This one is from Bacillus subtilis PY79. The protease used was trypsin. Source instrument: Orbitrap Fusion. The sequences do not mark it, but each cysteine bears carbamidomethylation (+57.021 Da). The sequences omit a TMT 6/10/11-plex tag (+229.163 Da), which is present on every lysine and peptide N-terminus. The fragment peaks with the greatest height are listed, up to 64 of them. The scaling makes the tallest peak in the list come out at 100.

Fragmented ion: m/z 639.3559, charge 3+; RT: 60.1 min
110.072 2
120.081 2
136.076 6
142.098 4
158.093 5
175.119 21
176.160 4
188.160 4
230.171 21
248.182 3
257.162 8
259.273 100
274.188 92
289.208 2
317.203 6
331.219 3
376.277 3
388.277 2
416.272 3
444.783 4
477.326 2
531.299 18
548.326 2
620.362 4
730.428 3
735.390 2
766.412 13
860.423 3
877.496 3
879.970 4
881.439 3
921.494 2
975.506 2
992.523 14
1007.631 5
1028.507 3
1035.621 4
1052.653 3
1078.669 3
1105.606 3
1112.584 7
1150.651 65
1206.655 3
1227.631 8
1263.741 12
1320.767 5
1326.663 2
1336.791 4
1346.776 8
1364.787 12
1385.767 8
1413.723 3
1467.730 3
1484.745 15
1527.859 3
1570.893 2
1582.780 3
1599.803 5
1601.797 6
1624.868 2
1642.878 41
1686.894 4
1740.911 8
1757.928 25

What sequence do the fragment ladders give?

Precursor (3+) at m/z 639.3559: neutral mass 1915.046 Da.

y series, read from the C-terminus, beginning at water plus a proton (19.018):
y1 175.119: +156.101 = R
y2 274.188: +99.069 = V
y ion 766.412: +492.224 = an open gap
y ion 881.439: +115.027 = D
y ion 1028.507: +147.068 = F
y ion 1385.767: +357.260 = K(+229.16)
The last y ion falls 530.29 short of MH+, which corresponds to a mass that would fit D + W, after taking off the terminal +229.16

b series, read from the N-terminus, beginning at a proton (1.007):
b1 317.203: +316.196 = S with the terminal +229.16
b2 416.272: +99.069 = V
b3 531.299: +115.027 = D
b5 1035.621: +504.322 = a mass that would fit F + K(+229.16)
b6 1150.651: +115.030 = D
b7 1263.741: +113.090 = L/I
b8 1364.787: +101.046 = T
b9 1527.859: +163.072 = Y
b10 1642.878: +115.019 = D
From the last b ion up to MH+ less water: 255.16 = a mass that would fit R + V

The assignment is SVDKFDLTYDVR, and calculation gives its mass as 1915.046 Da. The steps do not tell L from I, so the letters chosen there are not shown by the ladders.

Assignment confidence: very strong, 99%
Annotated peaks: 120.081 Imm-F, 136.076 Imm-Y, 158.093 y1-NH3, 175.119 y1, 230.171 intact tag, 257.162 y2-NH3, 274.188 y2, 289.208 a1, 317.203 b1, 388.277 a2, 416.272 b2, 444.783 b4^2, 531.299 b3, 620.362 internal-DKF, 735.390 internal-DKFD, 766.412 y6, 881.439 y7, 1007.631 a5, 1028.507 y8, 1035.621 b5, 1150.651 b6, 1263.741 b7, 1336.791 a8, 1346.776 b8-H2O, 1364.787 b8, 1385.767 y9, 1527.859 b9, 1624.868 b10-H2O, 1642.878 b10